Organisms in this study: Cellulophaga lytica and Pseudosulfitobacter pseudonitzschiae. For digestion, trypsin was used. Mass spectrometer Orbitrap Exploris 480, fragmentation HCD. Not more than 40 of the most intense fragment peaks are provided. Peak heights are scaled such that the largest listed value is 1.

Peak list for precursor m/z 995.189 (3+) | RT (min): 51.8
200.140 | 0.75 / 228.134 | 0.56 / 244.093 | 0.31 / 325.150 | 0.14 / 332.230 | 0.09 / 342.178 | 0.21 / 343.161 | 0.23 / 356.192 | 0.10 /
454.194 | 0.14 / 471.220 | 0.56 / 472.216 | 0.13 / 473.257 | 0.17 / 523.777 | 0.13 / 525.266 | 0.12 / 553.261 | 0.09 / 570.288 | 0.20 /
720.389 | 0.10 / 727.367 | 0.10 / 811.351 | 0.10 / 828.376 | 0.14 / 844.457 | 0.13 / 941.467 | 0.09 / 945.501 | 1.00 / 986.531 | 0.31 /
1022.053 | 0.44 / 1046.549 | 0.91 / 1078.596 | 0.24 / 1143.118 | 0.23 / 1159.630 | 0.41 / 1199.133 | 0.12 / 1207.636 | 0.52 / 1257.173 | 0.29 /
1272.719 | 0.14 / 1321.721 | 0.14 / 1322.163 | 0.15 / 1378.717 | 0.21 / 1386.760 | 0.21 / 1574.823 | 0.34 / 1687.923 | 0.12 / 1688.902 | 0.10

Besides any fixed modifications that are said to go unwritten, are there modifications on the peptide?
The answer is no.

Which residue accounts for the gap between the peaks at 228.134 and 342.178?
The difference is 114.044, which corresponds to asparagine (N), residue mass 114.043.

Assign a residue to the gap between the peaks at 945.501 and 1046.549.
Between the peaks lies a gap of 101.048, matching threonine (T), for which the residue mass is 101.048.

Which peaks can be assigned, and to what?
200.140 a2; 228.134 b2; 244.093 int. NE; 325.150 b3-NH3; 332.230 y3; 342.178 b3; 343.161 int. NEV; 356.192 int. IAGN; 454.194 b4-NH3; 471.220 b4; 473.257 y9^2; 523.777 y10^2; 553.261 b5-NH3; 570.288 b5; 720.389 y7; 811.351 b7-NH3; 828.376 b7; 844.457 y16^2; 941.467 b8; 945.501 y9; 986.531 y19^2; 1022.053 y20^2; 1046.549 y10; 1078.596 y21^2; 1143.118 y22^2; 1159.630 y11; 1207.636 y23^2; 1257.173 y24^2; 1272.719 y12; 1378.717 y26^2; 1386.760 y13; 1574.823 y15

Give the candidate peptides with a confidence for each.
NLNEVEEIAGNIIGMNLITPQTSAEGKK
Probability correct: 99%

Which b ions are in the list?
b2, b3, b4, b5, b7 and b8.

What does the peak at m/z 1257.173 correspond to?
The peak at m/z 1257.173 is the ion y24^2, which here means the last 24 residues (VEEIAGNIIGMNLITPQTSAEGKK), charge 2+.

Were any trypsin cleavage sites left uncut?
1, C-terminal to K27.

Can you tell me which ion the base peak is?
Peak at m/z 945.501, assigned y9: the last 9 residues (PQTSAEGKK), charge 1+.